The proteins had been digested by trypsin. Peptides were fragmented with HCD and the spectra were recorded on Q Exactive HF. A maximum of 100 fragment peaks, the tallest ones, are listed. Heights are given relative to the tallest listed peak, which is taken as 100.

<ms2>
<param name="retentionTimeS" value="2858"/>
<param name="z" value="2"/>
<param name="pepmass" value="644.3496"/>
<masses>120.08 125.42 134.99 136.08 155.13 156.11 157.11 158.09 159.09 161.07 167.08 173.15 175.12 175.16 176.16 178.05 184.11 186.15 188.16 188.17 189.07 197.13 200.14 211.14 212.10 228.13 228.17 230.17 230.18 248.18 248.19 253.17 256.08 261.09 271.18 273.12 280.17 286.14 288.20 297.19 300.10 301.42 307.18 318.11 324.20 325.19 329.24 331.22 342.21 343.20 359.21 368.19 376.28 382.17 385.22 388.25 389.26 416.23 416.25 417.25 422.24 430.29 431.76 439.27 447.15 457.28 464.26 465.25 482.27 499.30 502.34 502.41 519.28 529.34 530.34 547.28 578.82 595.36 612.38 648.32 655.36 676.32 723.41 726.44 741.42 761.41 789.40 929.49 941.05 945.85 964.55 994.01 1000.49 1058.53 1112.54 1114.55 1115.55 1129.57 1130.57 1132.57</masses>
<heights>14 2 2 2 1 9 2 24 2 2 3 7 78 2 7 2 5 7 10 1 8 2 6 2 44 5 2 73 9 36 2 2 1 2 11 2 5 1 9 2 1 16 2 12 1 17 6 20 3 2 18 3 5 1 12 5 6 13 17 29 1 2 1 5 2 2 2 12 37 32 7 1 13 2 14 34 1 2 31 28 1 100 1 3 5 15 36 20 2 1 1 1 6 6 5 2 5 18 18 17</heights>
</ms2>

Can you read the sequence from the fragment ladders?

For precursor m/z 644.3496 and charge 2+: neutral mass 1286.685 Da.

Reading from the C-terminal end, the y series starts at water plus a proton (19.018):
y1 175.12: +156.10 = R
y2 288.20: +113.08 = L/I
y4 499.30: +211.10 = a gap that could be N + P
y5 612.38: +113.08 = L/I
y6 741.42: +129.04 = E
y8 929.49: +188.07 = a gap that could be G + M, or S + T
Gap between the last y ion and the whole peptide (MH+): 358.20 = E with the terminal +229.16

b ions read from the N-terminal end; the starting point is a proton (1.007):
b1 359.21: +358.20 = E with the terminal +229.16
b2 416.23: +57.02 = G
b3 547.28: +131.05 = M
b4 676.32: +129.04 = E
b5 789.40: +113.08 = L/I
b7 1000.49: +211.09 = a gap that could be N + P
Remaining mass between the last b ion and MH+ - H2O: 269.19 = a gap that could be L/I + R

The steps fix [+229.1629]-EGMEL[gap 211.09]LR, where a mass stands for residues that they leave open. L = Leu or Ile.

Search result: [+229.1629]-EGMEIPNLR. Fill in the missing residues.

PN accounts for the 211.09 gap (calc. 211.096).
Calculated mass 1286.686 Da; observed 1286.685 Da.

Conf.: 99%
Peaks accounted for:
* 676.32 = b_4
* 175.12 = y_1
* 230.17 = whole tag
* 212.10 = int PN
* 482.27 = y_4-17
* 789.40 = b_5
* 547.28 = b_3
* 499.30 = y_4
* 612.38 = y_5
* 648.32 = a_4
* 158.09 = y_1-17
* 331.22 = a_1
* 929.49 = y_8
* 359.21 = b_1
* 325.19 = int IPN
* 761.41 = a_5
* 519.28 = a_3
* 416.23 = b_2
* 465.25 = y_8^2
* 385.22 = y_3-17
* 318.11 = int GME
* 271.18 = y_2-17
* 288.20 = y_2
* 189.07 = int GM
* 200.14 = int NL-28
* 1000.49 = b_7
* 228.13 = int NL
* 741.42 = y_6
* 184.11 = int PN-28
* 161.07 = int GM-28
* 211.14 = int IP
* 261.09 = int ME
* 157.11 = y_1-18
* 595.36 = y_5-17
* 300.10 = int GME-18
* 723.41 = y_6-18